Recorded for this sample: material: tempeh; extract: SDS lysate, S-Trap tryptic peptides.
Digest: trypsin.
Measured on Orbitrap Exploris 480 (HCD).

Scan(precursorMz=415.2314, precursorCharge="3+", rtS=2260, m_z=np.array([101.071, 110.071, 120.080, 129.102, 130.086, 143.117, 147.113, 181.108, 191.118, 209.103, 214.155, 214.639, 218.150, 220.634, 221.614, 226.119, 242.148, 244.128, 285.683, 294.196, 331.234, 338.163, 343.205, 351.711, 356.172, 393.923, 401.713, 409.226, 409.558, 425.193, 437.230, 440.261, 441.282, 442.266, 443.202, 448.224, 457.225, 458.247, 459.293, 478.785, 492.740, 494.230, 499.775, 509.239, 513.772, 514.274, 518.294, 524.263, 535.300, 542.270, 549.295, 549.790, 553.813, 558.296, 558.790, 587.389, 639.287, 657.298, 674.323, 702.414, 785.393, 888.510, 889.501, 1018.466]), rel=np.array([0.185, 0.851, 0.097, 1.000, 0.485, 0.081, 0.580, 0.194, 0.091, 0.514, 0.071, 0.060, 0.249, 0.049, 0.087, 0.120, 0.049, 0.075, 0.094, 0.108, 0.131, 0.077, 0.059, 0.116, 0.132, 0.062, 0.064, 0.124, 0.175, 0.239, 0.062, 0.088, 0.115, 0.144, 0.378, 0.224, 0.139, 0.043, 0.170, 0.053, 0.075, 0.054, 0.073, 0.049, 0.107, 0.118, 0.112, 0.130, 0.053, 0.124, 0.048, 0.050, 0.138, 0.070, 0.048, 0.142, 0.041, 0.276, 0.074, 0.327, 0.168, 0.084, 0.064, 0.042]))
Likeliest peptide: HAFSVDKQIAK [firm, 99%]
PTMs: none
Theoretical neutral mass: 1242.6721 Da
Precursor error: +0.2 ppm
Explained intensity: 84%
Measured neutral mass: 1242.672 Da
Cleavage: one end was not made by the enzyme
What each peak is: 147.113 y1 | 218.150 y2 | 331.234 y3 | 459.293 y4 | 587.389 y5 | 294.196 y5++ | 702.414 y6 | 351.711 y6++ | 888.510 y8 | 518.294 y9++ | 553.813 y10++ | 209.103 b2 | 356.172 b3 | 443.202 b4 | 542.270 b5 | 657.298 b6 | 785.393 b7 | 457.225 b8++ | 513.772 b9++ | 549.295 b10++ | 129.102 y1-H2O | 130.086 y1-NH3 | 441.282 y4-H2O | 442.266 y4-NH3 | 285.683 y5-NH3++ | 338.163 b3-H2O | 425.193 b4-H2O | 524.263 b5-H2O | 639.287 b6-H2O | 448.224 b8-H2O++ | 181.108 a2 | 514.274 a5 | 409.226 prec-H2O+++ | 409.558 prec-NH3+++ | 214.155 int. QI-CO | 242.148 int. QI | 244.128 int. DK | 101.071 imm(Q) | 110.071 imm(H) | 120.080 imm(F)